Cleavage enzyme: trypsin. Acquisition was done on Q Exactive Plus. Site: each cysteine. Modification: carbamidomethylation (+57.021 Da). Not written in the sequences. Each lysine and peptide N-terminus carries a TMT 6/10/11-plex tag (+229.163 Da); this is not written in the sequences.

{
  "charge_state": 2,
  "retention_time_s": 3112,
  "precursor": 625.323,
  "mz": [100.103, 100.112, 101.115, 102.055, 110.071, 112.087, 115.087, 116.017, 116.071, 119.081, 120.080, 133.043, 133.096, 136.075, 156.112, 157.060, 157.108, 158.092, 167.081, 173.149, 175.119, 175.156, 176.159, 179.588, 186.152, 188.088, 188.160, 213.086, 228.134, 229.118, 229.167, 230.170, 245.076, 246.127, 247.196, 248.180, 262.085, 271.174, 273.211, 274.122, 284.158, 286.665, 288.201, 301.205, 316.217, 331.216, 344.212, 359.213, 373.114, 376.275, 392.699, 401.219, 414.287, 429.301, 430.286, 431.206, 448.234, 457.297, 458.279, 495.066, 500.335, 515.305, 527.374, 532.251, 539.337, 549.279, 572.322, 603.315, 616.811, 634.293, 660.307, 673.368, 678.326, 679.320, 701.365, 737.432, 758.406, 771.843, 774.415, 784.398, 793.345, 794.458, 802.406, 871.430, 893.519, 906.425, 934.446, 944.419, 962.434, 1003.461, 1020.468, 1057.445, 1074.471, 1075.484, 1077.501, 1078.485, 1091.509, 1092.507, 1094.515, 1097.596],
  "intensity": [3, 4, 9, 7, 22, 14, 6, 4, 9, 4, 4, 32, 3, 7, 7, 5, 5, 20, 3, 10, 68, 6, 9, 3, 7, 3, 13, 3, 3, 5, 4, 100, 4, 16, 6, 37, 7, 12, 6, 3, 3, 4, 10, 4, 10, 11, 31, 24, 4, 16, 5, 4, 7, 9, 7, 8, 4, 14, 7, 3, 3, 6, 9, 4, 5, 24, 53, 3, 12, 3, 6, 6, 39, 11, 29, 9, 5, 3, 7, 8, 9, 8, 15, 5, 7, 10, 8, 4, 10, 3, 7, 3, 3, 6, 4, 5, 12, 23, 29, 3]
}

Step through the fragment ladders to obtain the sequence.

The precursor ion at m/z 625.323 carries charge 2+, so its neutral mass is 1248.631 Da.

Take water plus a proton (19.018) as the start and read the y series from the C-terminus:
y1 175.119: +156.101 = R
y2 288.201: +113.082 = L/I
y3 448.234: +160.033 = C(+57.02)
y4 549.279: +101.045 = T
y5 678.326: +129.047 = E
y6 793.345: +115.019 = D
y7 906.425: +113.080 = L/I
What is left from the last y ion to MH+: 343.21 = N with the terminal +229.16

b ions, from the N-terminus, starting at a proton (1.007):
b1 344.212: +343.205 = N with the terminal +229.16
b2 457.297: +113.085 = L/I
b3 572.322: +115.025 = D
b4 701.365: +129.043 = E
b5 802.406: +101.041 = T
b6 962.434: +160.028 = C(+57.02)
Delta mass, final b ion to full peptide (MH+ minus water): 269.19 = a gap (could be L/I + R, in either order)

The matching peptide is NLDETCIR; 1248.634 Da is its calculated mass. The mass differences alone cannot distinguish L from I.

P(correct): 0.99
Peaks accounted for:
| m/z | ion |
|---|---|
| 102.055 | immonium E |
| 112.087 | immonium R-NH3 |
| 133.043 | immonium C(cam) |
| 157.108 | y1-H2O |
| 158.092 | y1-NH3 |
| 175.119 | y1 |
| 230.170 | whole tag |
| 271.174 | y2-NH3 |
| 288.201 | y2 |
| 316.217 | a1 |
| 344.212 | b1 |
| 429.301 | a2 |
| 431.206 | y3-NH3 |
| 448.234 | y3 |
| 457.297 | b2 |
| 532.251 | y4-NH3 |
| 549.279 | y4 |
| 572.322 | b3 |
| 616.811 | precursor-NH3++ |
| 660.307 | y5-H2O |
| 673.368 | a4 |
| 678.326 | y5 |
| 701.365 | b4 |
| 774.415 | a5 |
| 784.398 | b5-H2O |
| 793.345 | y6 |
| 802.406 | b5 |
| 906.425 | y7 |
| 934.446 | a6 |
| 944.419 | b6-H2O |
| 962.434 | b6 |